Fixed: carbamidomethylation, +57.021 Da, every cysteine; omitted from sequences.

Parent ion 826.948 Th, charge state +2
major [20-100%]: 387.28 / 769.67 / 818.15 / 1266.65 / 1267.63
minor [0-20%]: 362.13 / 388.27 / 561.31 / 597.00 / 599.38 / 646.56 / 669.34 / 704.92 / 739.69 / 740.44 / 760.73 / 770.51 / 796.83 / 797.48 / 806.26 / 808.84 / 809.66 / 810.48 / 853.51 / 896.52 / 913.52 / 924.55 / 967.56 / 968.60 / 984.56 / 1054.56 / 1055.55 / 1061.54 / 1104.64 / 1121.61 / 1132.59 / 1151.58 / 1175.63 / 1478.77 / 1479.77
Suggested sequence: DFVVAHASARPDVLR
Confidence: very strong
Modified residues: none
Elemental formula: C73H117N23O21
Calculated mass: 1651.8794 Da
Matched intensity: 80%
Fragment annotation: 362.13 [b_3] | 387.28 [y_3] | 388.27 [y_3 isotope] | 561.31 [y_10++] | 597.00 [y_11++] | 599.38 [y_5] | 646.56 [y_12++] | 669.34 [b_6] | 740.44 [b_7] | 769.67 [y_14++] | 818.15 [parent-H2O++] | 896.52 [y_8-NH3] | 913.52 [y_8] | 967.56 [y_9-NH3] | 968.60 [y_9-NH3 isotope] | 984.56 [y_9] | 1054.56 [b_10] | 1055.55 [b_10 isotope] | 1104.64 [y_10-NH3] | 1121.61 [y_10] | 1151.58 [b_11] | 1175.63 [y_11-NH3] | 1266.65 [b_12] | 1267.63 [b_12 isotope] | 1478.77 [b_14] | 1479.77 [b_14 isotope]

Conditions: The analysed material came from Mycobacterium tuberculosis variant bovis BCG. Recorded for this sample: strain: BCG; material: membrane vesicles; extract: SDS-PAGE in-gel tryptic digest. Proteolytic enzyme: trypsin. Instrument | LTQ Orbitrap Velos Pro. Fragments were measured at unit resolution, so match them within 0.5 m/z.